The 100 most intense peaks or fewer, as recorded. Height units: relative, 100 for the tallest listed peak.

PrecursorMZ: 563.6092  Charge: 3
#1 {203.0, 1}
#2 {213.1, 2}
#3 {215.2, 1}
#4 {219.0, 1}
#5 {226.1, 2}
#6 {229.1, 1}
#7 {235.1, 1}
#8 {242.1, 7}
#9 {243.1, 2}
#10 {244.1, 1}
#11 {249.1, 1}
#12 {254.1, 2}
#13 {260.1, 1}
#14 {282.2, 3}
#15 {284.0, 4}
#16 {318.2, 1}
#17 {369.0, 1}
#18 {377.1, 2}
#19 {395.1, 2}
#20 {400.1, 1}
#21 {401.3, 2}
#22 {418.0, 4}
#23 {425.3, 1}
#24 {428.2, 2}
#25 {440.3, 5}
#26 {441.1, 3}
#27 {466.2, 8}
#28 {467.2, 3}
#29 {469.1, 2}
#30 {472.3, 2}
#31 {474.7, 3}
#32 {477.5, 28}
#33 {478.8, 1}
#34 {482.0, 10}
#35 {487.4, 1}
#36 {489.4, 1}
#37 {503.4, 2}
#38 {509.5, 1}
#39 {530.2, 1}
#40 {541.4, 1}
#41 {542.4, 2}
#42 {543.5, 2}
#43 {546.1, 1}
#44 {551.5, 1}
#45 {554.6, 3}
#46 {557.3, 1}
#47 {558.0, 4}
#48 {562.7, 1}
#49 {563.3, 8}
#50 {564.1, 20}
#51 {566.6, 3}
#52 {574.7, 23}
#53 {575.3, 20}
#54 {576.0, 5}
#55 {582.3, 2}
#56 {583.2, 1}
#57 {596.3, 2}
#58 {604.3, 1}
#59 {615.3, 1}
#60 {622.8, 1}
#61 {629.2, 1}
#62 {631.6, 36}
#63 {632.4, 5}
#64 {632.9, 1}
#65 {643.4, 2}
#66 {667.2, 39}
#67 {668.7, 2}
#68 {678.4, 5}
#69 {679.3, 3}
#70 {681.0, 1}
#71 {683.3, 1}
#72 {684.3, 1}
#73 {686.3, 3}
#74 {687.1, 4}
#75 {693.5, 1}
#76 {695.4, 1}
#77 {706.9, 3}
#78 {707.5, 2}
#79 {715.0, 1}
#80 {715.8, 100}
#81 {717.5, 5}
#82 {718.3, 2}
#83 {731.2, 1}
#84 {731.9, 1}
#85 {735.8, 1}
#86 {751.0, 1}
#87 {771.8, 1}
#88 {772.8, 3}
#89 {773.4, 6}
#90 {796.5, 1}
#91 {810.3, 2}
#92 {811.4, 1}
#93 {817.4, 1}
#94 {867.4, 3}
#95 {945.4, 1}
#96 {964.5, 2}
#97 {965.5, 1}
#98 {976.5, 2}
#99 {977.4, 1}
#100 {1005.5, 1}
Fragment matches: 242.1 (b3-H2O), 418.0 (y7²⁺), 466.2 (y4), 467.2 (y4+i), 477.5 (y12³⁺), 482.0 (y8²⁺), 574.7 (y9²⁺), 631.6 (y10²⁺), 667.2 (y11²⁺), 678.4 (y6), 679.3 (y6+i), 715.8 (y12²⁺), 772.8 (y13²⁺)
Candidates, best first:
1. GSDPALWQRPDSFGR: 0.99
Modifications: none | Elemental formula: C74H109N23O23 | Theoretical neutral mass: 1687.8067 Da | Mass error: -0.5 ppm | Backbone bonds with an ion: 9 of 14 | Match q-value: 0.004 | Measured neutral mass: 1687.806 Da | Termini: one end was not made by the enzyme

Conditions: The sample comes from Arabidopsis thaliana. Digestion: trypsin. Tandem mass spectra were obtained on Orbitrap Fusion by means of HCD fragmentation. The fragment scans are low resolution (about ±0.5 m/z).